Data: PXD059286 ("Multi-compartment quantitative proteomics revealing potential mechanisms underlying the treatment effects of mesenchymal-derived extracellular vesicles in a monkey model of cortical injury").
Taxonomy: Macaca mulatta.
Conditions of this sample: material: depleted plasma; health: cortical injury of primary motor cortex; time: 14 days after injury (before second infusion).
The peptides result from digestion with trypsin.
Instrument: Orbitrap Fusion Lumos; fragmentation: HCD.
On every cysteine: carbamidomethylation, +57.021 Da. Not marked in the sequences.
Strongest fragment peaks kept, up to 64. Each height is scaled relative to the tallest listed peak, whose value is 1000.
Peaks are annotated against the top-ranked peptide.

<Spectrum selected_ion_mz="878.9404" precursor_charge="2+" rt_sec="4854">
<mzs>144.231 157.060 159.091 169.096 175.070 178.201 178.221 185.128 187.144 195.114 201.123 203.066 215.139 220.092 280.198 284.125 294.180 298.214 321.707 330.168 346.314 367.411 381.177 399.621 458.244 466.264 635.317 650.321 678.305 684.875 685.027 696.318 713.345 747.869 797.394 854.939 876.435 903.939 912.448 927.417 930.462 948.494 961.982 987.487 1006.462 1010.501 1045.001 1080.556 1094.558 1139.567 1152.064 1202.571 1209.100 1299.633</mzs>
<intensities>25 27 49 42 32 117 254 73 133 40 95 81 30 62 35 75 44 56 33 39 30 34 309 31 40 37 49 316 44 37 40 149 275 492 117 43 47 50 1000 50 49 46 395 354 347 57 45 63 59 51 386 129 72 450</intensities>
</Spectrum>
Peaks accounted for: 1006.462 y9, 1202.571 y11, 1299.633 y12, 650.321 y12 2+, 185.128 b2, 298.214 b3, 458.244 b4, 280.198 b3-H2O, 294.180 internal-PPV, 330.168 internal-EVT
Best candidate: LALCPPVPASCSEVTR
Confidence: highly likely
Modifications: only the fixed ones; Monoisotopic mass: 1755.8648 Da; Error: +0.8 ppm; Intensity explained: 22%; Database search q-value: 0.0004; Protein match: Insulin-like growth factor-binding protein 1 (IGFBP1, A0A1D5QTL3); Taxon: Macaca mulatta